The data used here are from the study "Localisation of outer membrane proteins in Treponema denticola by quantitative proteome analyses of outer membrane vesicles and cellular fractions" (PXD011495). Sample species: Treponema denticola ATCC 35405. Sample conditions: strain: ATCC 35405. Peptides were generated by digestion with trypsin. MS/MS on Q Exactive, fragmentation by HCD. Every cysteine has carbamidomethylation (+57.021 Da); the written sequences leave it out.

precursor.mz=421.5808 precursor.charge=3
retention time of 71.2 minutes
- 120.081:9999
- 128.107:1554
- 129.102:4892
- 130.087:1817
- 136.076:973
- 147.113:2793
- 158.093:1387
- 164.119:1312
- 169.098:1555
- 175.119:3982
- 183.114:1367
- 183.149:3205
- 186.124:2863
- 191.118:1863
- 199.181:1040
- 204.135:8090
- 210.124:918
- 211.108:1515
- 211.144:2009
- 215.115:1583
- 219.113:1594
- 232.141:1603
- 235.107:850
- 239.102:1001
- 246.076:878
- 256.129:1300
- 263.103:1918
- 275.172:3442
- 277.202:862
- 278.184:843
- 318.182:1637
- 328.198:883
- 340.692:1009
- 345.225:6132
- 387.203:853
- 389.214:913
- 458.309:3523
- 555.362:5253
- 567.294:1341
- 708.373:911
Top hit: IGKDFFPIIGR
Posterior probability: 99%
Theoretical neutral mass: 1261.7183 Da | Mass error: +1.8 ppm | Intensity explained: 39% | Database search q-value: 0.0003 | Protein: Alanine racemase (alr, Q73NQ7) | Residues: 299-309 | Measured neutral mass: 1261.721 Da | Stretches of unproven order: I1-F6
Peak assignments: 120.081 (imm. F) | 158.093 (y1-NH3) | 175.119 (y1) | 215.115 (y2-NH3) | 232.141 (y2) | 278.184 (y5^2) | 328.198 (y3-NH3) | 345.225 (y3) | 458.309 (y4) | 555.362 (y5) | 708.373 (b6)